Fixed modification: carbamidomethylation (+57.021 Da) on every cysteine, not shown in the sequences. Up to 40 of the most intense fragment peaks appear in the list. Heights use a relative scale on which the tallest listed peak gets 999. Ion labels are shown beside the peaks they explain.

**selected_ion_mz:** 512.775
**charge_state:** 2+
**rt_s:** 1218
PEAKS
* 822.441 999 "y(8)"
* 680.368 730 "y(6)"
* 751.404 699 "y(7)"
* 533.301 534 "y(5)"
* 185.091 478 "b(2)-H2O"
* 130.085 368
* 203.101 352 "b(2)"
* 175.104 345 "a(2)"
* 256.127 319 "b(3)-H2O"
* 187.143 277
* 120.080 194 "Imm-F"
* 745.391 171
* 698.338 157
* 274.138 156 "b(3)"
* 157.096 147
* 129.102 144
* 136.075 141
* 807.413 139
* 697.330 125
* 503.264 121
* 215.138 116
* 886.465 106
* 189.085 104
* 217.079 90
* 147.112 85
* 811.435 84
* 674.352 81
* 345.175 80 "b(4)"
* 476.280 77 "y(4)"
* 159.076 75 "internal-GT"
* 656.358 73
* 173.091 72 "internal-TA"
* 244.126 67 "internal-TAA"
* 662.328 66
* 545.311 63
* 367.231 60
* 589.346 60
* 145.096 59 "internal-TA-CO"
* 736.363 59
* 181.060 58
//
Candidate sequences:
  TTAAFGTVTR [0.99]
Molecular formula: C44H73N13O15; Theoretical neutral mass: 1023.5349 Da; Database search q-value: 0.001

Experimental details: The digesting enzyme was trypsin. Instrument = Orbitrap Exploris 480; fragmentation = HCD.